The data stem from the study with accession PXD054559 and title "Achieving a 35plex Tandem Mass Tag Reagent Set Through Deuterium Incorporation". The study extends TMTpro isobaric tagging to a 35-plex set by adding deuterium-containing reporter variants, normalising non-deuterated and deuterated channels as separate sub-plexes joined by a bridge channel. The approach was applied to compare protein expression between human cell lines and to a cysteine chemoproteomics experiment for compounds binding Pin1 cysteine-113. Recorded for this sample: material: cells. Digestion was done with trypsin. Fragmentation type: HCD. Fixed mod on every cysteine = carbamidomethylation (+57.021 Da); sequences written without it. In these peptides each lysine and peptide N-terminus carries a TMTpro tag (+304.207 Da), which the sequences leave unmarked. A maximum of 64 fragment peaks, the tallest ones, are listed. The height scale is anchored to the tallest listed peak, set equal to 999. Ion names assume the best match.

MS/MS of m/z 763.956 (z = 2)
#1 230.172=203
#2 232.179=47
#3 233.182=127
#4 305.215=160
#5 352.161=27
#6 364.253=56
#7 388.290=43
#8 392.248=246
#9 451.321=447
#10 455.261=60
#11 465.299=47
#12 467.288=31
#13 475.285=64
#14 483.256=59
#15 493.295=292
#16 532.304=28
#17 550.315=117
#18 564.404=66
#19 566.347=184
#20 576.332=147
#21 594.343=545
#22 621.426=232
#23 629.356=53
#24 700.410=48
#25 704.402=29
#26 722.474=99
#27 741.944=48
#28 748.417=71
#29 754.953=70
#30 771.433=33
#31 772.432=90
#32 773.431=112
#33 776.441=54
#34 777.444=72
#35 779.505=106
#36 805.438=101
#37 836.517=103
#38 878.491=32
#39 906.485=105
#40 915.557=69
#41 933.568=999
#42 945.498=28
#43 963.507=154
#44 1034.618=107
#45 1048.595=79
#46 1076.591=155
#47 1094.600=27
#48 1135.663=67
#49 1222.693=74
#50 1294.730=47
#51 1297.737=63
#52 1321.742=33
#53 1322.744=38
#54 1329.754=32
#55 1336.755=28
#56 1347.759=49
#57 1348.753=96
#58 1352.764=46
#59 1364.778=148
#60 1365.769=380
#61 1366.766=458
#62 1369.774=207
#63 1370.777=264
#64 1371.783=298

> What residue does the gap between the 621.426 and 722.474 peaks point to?
Observed difference: 101.048. Matching residue: threonine (T). Residue mass: 101.048.

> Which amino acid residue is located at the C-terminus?
Lysine, written K.

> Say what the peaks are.
451.321 -> y1 +K, 564.404 -> y2 +I, 621.426 -> y3 +G, 722.474 -> y4 +T, 836.517 -> y6 +GG, 933.568 -> y7 +P, 467.288 -> y7++, 1034.618 -> y8 +T, 1135.663 -> y9 +T, 392.248 -> b1 +S, 493.295 -> b2 +T, 594.343 -> b3 +T, 748.417 -> b5 +PG, 805.438 -> b6 +G, 906.485 -> b7 +T, 963.507 -> b8 +G, 1076.591 -> b9 +I, 915.557 -> y7-H2O, 475.285 -> b2-H2O, 576.332 -> b3-H2O, 945.498 -> b8-H2O, 364.253 -> a1, 465.299 -> a2, 566.347 -> a3, 777.444 -> a6, 878.491 -> a7, 1048.595 -> a9, 754.953 -> precursor-H2O++, 483.256 -> internal PGGTGI, 305.215 -> cleaved tag

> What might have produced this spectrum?
STTPGGTGIK
Match probability: 99%

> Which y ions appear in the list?
y1, y2, y3, y4, y6, y7, y8 and y9.

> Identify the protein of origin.
Anillin (ANLN, Q9NQW6), residues 362 to 371.